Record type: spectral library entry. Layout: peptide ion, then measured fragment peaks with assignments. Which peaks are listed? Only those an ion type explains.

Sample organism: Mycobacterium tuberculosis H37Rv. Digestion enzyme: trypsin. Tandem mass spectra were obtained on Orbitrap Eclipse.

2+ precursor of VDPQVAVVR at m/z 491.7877
BEGIN PEAKS
158.092: 3 y1-NH3
175.118: 19 y1
187.107: 15 a2
198.123: 12 int(PQ-CO)
215.102: 9 b2
226.118: 53 int(PQ)
257.161: 4 y2-NH3
274.188: 7 y2
325.187: 13 int(PQV)
341.145: 4 int(DPQ)
373.255: 9 y3
376.227: 27 y7-NH3^2
384.740: 93 y7^2
440.216: 4 b4
444.293: 56 y4
543.362: 100 y5
654.394: 15 y6-NH3
671.421: 56 y6
768.473: 77 y7
END PEAKS
Chance of being right: 99%

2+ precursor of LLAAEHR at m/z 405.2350
BEGIN PEAKS
110.071: 27 immonium H
112.087: 3 immonium R-NH3
157.133: 12 int(LA-CO)
158.092: 15 y1-NH3
175.119: 63 y1
185.127: 5 int(LA)
199.180: 60 a2
227.176: 14 b2
292.151: 7 y5^2
295.152: 10 y2-NH3
312.178: 36 y2
338.144: 4 int(AEH)
441.222: 11 y3
512.258: 33 y4
566.271: 16 y5-NH3
583.296: 100 y5
696.377: 15 y6
END PEAKS
Chance of being right: 99%

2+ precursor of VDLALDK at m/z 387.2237
BEGIN PEAKS
129.102: 100 y1-H2O
130.086: 45 y1-NH3
147.113: 96 y1
187.107: 48 a2
215.102: 20 b2
244.130: 30 y2-H2O
262.140: 95 y2
375.223: 92 y3
429.234: 20 y4-NH3
446.261: 68 y4
559.346: 47 y5
674.374: 52 y6
END PEAKS
Chance of being right: 99%

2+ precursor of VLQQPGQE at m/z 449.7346
BEGIN PEAKS
130.050: 42 y1-H2O
148.061: 43 y1
185.165: 100 a2
213.160: 48 b2
258.109: 55 y2-H2O
259.093: 47 y2-NH3
283.141: 82 int(QPG)
316.115: 20 y3-NH3
333.143: 23 y3
341.220: 60 b3
411.200: 38 int(QQPG)
413.169: 65 y4-NH3
430.193: 90 y4
440.737: 24 precursor-H2O^2
469.278: 22 b4
END PEAKS
Chance of being right: 98%

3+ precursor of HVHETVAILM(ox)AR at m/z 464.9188
BEGIN PEAKS
110.071: 47 immonium H
158.093: 18 y1-NH3
175.118: 77 y1
246.156: 18 y2
252.122: 39 b4^2
293.640: 72 b5-H2O^2
302.645: 64 b5^2
343.174: 22 b6-H2O^2
356.183: 51 b3-H2O
387.699: 21 b7^2
393.193: 27 y3
442.277: 85 y4-CH4SO
503.234: 21 b4
506.277: 64 y4
555.363: 61 y5-CH4SO
586.276: 29 b5-H2O
604.284: 29 b5
619.356: 29 y5
626.399: 100 y6-CH4SO
690.398: 46 y6
END PEAKS
Chance of being right: 99%